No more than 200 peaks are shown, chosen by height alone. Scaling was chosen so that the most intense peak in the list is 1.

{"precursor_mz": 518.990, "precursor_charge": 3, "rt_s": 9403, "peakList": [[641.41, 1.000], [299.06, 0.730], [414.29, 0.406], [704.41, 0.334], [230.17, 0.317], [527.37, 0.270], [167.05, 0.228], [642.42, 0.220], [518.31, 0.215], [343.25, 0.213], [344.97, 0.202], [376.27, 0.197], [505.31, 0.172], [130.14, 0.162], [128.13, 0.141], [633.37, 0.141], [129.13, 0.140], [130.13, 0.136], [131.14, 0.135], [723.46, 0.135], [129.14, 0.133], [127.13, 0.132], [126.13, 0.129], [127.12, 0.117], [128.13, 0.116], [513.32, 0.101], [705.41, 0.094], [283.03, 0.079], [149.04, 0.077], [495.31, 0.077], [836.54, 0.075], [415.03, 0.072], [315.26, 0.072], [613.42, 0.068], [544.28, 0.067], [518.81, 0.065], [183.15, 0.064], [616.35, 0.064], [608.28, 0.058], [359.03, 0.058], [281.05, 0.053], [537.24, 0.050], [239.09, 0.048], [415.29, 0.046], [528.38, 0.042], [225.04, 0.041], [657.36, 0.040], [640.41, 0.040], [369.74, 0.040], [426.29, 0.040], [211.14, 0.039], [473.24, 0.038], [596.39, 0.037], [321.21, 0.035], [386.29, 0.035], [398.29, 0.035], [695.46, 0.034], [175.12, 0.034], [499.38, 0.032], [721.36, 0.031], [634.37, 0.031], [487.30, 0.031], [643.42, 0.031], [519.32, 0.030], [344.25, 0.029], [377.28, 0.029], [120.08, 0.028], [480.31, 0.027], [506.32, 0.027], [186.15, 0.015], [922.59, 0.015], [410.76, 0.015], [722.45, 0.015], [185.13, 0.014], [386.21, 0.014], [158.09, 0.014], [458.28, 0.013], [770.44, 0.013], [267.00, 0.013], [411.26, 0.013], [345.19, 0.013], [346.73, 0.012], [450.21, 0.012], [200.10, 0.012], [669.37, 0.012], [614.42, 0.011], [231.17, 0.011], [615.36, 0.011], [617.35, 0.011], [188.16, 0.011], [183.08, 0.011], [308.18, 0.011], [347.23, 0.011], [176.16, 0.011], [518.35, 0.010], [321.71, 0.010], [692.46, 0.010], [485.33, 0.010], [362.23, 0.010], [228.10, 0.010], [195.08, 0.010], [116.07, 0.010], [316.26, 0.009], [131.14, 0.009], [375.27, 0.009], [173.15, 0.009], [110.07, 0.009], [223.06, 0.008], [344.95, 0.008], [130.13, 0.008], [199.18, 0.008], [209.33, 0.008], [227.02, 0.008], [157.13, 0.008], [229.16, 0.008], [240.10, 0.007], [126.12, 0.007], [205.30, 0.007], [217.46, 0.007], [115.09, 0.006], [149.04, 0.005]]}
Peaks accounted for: 376.27 y1 +K(+229.16) | 505.31 y2 +E | 633.37 y3 +Q | 704.41 y4 +A | 343.25 b1 +(+229.16)-L | 414.29 b2 +A | 527.37 b3 +L | 641.41 b4 +N | 922.59 b7 +PLA | 487.30 y2-H2O | 615.36 y3-H2O | 616.35 y3-NH3 | 308.18 y3-H2O^2 | 315.26 a1 | 386.29 a2 | 499.38 a3 | 613.42 a4 | 157.13 internal-AL-CO | 183.15 internal-PL-CO | 185.13 internal-AL | 200.10 internal-AQ | 211.14 internal-PL | 230.17 tag ion | 126.12 reporter ion | 126.13 reporter ion | 127.12 reporter ion | 127.13 reporter ion | 128.13 reporter ion | 128.13 reporter ion | 129.13 reporter ion | 129.14 reporter ion | 130.13 reporter ion | 130.13 reporter ion | 130.14 reporter ion | 131.14 reporter ion | 131.14 reporter ion | 231.17 tag ion+i | 316.26 a1+i | 344.25 b1+i | 377.28 y1+i | 415.29 b2+i | 506.32 y2+i | 528.38 b3+i | 614.42 a4+i | 617.35 y3-NH3+i | 634.37 y3+i | 642.42 b4+i | 643.42 b4+2i | 705.41 y4+i
Proposed peptide: (+229.16)-LALNPLAQEK(+229.16)
Confidence: 99%
PTMs: a TMT 6/10/11-plex tag on the N-terminus and a TMT 6/10/11-plex tag on K10 | Theoretical neutral mass: 1553.9547 Da | Cleavages seen: 8 of 9 | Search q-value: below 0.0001 | Observed mass: 1553.948 Da

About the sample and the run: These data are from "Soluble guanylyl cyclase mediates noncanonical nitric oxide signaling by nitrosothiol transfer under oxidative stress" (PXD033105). Species listed for the study: Mus musculus and Rattus norvegicus. The digesting enzyme was trypsin. Spectra from Q Exactive HF.